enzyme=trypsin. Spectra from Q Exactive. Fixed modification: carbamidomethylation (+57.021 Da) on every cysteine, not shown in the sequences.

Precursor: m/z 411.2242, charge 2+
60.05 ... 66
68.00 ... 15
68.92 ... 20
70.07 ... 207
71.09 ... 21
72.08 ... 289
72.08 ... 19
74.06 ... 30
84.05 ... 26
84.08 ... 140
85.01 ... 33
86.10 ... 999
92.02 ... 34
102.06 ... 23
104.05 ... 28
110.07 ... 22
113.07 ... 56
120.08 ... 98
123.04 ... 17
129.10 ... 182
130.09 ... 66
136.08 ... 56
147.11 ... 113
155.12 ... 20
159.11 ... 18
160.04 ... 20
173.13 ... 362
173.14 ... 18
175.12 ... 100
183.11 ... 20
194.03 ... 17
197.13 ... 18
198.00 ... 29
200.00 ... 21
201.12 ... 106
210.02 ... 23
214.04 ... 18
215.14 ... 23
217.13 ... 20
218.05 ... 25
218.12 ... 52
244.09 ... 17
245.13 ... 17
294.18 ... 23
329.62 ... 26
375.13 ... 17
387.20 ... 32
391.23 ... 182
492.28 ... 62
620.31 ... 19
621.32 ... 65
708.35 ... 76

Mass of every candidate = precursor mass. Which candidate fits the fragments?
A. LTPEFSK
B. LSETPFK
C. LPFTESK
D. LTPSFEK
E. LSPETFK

B, i.e. LSETPFK. The matched b and y ions number 3 for A, 7 for B, 2 for C, 3 for D and 5 for E.

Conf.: firm
Annotation:
* 60.05 = immonium S
* 70.07 = immonium P
* 74.06 = immonium T
* 84.05 = immonium E-H2O
* 84.08 = immonium K-NH3
* 86.10 = immonium L/I
* 102.06 = immonium E
* 120.08 = immonium F
* 129.10 = y1-H2O
* 130.09 = y1-NH3
* 147.11 = y1
* 173.13 = a2
* 183.11 = b2-H2O
* 201.12 = b2
* 217.13 = internal PF-CO
* 245.13 = internal PF
* 294.18 = y2
* 391.23 = y3
* 492.28 = y4
* 621.32 = y5
* 708.35 = y6